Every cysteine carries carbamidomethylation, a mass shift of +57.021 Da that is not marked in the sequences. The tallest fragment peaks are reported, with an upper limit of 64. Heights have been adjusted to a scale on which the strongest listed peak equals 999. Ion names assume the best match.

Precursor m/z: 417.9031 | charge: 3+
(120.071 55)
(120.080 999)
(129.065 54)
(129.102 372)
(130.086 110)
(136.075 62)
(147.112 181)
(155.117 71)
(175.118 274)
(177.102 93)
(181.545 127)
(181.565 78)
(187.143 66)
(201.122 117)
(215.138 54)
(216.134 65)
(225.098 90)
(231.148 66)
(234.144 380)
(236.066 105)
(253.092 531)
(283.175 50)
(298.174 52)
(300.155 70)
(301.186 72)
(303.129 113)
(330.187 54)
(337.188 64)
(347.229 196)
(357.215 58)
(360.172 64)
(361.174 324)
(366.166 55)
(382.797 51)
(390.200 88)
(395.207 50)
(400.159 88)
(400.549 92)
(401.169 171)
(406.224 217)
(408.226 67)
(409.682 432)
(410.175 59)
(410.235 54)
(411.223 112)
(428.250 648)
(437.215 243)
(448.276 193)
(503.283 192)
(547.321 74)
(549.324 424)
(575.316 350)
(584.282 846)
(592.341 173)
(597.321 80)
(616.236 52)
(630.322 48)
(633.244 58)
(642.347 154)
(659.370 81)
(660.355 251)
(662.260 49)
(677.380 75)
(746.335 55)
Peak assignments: imm. F 120.080; y1-H2O 129.102; y1-NH3 130.086; y1 147.112; y2-H2O 216.134; y2 234.144; internal-VEA 300.155; y6-H2O 2+ 330.187; y3 347.229; b3 357.215; b4-H2O 410.235; b4-NH3 411.223; b4 428.250; y4 448.276; a5 547.321; y5 549.324; b5 575.316; y6-H2O 659.370; y6-NH3 660.355; y6 677.380
Rank 1: KVEAFQTTISK
P(correct): 0.99
Calculated monoisotopic mass: 1250.6871 Da
Mass error: +0.3 ppm
Bond coverage: 8 of 10
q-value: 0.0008
Precursor neutral mass: 1250.687 Da
Peptide ends: one end was not made by the enzyme
Order not shown by the fragments: K1-E3

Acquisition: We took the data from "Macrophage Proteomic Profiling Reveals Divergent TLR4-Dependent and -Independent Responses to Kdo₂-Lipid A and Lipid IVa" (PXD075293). Biological source: Mus musculus. Immortalized mouse bone-marrow-derived macrophages were stimulated with hexa-acylated Kdo2-lipid A or tetra-acylated lipid IVa extracellularly, by transfection, or by Pam3CSK4 priming followed by transfection (non-canonical inflammasome stimulation), and profiled by label-free proteomics. These runs are a pilot comparing acyloxyacyl hydrolase (AOAH) knockout and wild-type macrophages under double stimulation with Kdo2-lipid A. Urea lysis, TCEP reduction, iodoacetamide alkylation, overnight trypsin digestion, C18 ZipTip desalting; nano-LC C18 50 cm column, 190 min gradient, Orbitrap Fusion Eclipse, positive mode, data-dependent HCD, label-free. Experimental condition: strain: immortalized bone-marrow-derived macrophages (iBMDM); material: cells; genotype: wild type; treatment: Pam3CSK4 priming then transfected Kdo2-lipid A (double stimulation); time: 6 h priming then 24 h transfection. Enzyme used for proteolysis: trypsin. Fragmentation mode: HCD.